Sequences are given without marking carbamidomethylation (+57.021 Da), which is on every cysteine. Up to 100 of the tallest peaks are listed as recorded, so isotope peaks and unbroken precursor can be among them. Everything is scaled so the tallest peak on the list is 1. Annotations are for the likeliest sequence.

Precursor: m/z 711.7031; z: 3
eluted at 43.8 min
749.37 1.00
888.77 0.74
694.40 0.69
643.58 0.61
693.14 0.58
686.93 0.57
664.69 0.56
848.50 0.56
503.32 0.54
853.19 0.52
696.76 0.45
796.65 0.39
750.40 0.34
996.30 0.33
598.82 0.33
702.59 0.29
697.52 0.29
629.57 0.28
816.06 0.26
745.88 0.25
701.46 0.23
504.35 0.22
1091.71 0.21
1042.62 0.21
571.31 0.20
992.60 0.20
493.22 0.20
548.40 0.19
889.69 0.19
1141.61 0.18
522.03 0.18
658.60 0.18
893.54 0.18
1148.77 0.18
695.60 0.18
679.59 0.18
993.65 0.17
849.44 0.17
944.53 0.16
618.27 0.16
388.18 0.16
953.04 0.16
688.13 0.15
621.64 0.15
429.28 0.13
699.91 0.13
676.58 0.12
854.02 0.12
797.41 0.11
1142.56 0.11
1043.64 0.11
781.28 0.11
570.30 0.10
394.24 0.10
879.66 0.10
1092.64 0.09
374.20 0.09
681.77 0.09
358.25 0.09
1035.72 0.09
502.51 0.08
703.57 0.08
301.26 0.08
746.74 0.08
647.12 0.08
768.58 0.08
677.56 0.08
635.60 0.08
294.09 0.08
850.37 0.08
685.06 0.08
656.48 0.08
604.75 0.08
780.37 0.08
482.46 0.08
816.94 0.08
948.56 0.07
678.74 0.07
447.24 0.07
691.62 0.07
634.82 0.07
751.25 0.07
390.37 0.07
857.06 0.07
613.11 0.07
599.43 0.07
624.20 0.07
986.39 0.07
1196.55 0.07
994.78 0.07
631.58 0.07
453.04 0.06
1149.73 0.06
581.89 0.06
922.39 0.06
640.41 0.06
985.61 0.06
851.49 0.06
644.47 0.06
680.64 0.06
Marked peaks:
374.20: y(3)
503.32: y(4)
618.27: y(5)
749.37: y(6)
848.50: y(7)
985.61: y(8)
1042.62: y(9)
522.03: y(9)++
1141.61: y(10)
571.31: y(10)++
745.88: y(13)++
796.65: y(14)++
853.19: y(15)++
888.77: y(16)++
996.30: y(18)++
664.69: y(18)+++
358.25: b(4)
429.28: b(5)
780.37: b(8)
893.54: b(9)
992.60: b(10)
1091.71: b(11)
1148.77: b(12)
643.58: b(13)++
693.14: b(14)++
816.06: b(16)++
944.53: b(18)++
504.35: y(4) M+1
750.40: y(6) M+1
849.44: y(7) M+1
1043.64: y(9) M+1
1092.64: b(11) M+1
1142.56: y(10) M+1
1149.73: b(12) M+1
Best hit: AASQALTHLVVGHVMDEQAR [firm, 99%]
Theoretical neutral mass: 2132.0797 Da | Matched intensity: 53% | Bond coverage: 16 of 19 | Source protein: TetR family transcriptional regulator (H641_08620, U1F8X2) | Protein's organism: Cutibacterium granulosum | Neutral mass: 2132.087 Da

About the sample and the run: The biological material was derived from Cutibacterium granulosum DSM 20700. Enzyme used for proteolysis: trypsin. Run on Orbitrap Fusion Lumos, fragmented with CID. Low-resolution MS/MS; allow 0.5 m/z on fragment masses.